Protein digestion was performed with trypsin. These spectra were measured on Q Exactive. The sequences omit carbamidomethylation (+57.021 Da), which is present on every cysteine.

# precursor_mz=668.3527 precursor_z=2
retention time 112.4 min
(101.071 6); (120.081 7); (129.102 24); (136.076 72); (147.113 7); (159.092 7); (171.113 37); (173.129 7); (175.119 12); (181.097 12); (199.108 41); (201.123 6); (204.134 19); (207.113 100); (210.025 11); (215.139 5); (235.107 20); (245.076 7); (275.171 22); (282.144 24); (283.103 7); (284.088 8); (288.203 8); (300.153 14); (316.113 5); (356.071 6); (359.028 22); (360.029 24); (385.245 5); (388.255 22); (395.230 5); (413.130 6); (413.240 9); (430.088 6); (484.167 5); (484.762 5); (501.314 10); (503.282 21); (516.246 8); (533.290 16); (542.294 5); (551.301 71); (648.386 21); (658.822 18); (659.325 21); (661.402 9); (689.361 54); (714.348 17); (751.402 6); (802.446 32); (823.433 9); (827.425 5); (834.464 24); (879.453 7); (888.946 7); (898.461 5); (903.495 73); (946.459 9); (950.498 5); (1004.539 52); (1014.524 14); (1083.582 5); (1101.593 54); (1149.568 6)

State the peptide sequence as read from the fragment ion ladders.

At charge 2+, a precursor m/z of 668.3527 gives a neutral mass of 1334.691 Da.

y ladder, read from the C-terminal end, beginning with water plus a proton (19.018):
y1 147.113: +128.095 = K
y2 204.134: +57.021 = G
y3 275.171: +71.037 = A
y4 388.255: +113.084 = L/I
y5 503.282: +115.027 = D
y6 689.361: +186.079 = W
y7 802.446: +113.085 = L/I
y8 903.495: +101.049 = T
y9 1004.539: +101.044 = T
y10 1101.593: +97.054 = P
From the final y ion to the full peptide (MH+): 234.11 = a gap, perhaps A + Y, or F + S, or H + P

From these steps alone: [234.11 Da]PTTLWDLAGK. Each L may be isoleucine.

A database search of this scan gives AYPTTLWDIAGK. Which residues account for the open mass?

234.11 Da is AY, whose residues add up to 234.100.
Total: 1334.687 Da calculated, 1334.691 Da from the precursor.

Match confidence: very high, 99%
Peak assignments: y1-18 (129.102) | Imm-Y (136.076) | y1 (147.113) | Imm-W (159.092) | int(PT-28) (171.113) | int(PT-18) (181.097) | int(PT) (199.108) | y2 (204.134) | a2 (207.113) | int(TL) (215.139) | b2 (235.107) | y3 (275.171) | int(PTT-18) (282.144) | int(PTT) (300.153) | y4 (388.255) | int(PTTL) (413.240) | y5 (503.282) | b5-18 (516.246) | y10-18(2+) (542.294) | y10(2+) (551.301) | y6 (689.361) | int(PTTLWD) (714.348) | y7 (802.446) | y8 (903.495) | y9 (1004.539) | y10-18 (1083.582) | y10 (1101.593)